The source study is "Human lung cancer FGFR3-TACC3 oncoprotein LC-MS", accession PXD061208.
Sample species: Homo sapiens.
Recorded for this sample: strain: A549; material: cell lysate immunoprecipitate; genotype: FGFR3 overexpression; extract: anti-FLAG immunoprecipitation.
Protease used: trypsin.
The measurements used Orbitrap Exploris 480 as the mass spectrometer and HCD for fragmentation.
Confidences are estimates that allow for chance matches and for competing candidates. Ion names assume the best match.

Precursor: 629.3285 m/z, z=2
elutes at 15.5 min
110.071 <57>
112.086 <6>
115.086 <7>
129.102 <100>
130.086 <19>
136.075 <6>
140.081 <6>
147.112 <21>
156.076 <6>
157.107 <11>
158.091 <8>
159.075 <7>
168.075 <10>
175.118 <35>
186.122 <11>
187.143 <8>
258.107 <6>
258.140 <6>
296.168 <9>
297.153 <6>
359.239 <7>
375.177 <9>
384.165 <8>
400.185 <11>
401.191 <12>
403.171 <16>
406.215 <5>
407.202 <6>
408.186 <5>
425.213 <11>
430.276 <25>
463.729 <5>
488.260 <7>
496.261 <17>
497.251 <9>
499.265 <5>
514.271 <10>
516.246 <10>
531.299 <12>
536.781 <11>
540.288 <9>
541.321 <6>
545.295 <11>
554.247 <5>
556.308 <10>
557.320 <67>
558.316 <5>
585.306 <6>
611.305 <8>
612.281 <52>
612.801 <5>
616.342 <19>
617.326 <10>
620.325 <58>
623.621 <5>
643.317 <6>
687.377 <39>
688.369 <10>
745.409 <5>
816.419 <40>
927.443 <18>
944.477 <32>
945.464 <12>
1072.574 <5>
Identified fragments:
m/z 175.12: y1
m/z 359.24: y3
m/z 430.28: y4
m/z 616.34: y6
m/z 687.38: y7
m/z 816.42: y8
m/z 944.48: y9
m/z 1072.57: y10
m/z 157.11: y1-H2O
m/z 927.44: y9-NH3
m/z 168.08: b2-H2O
m/z 296.17: b3-H2O
m/z 297.15: b3-NH3
m/z 425.21: b4-NH3
m/z 158.09: a2
m/z 620.33: prec-H2O++
m/z 258.11: int(AAD)
m/z 400.19: int(QEAA)
m/z 112.09: imm. R-NH3
Best match: QGKQEAADAALR
Assignment confidence: high
Next best: none
Calculated mass: 1256.6473 Da
Explained intensity: 36%
Bond coverage: 8 of 11
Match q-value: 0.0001
Source protein: Double-stranded RNA-specific adenosine deaminase (ADAR, P55265)
Position in protein: 779-790
Organism: Homo sapiens
Neutral mass: 1256.642 Da
Order not fixed by the main ion series: Q1-G2, A7-D8, A10-L11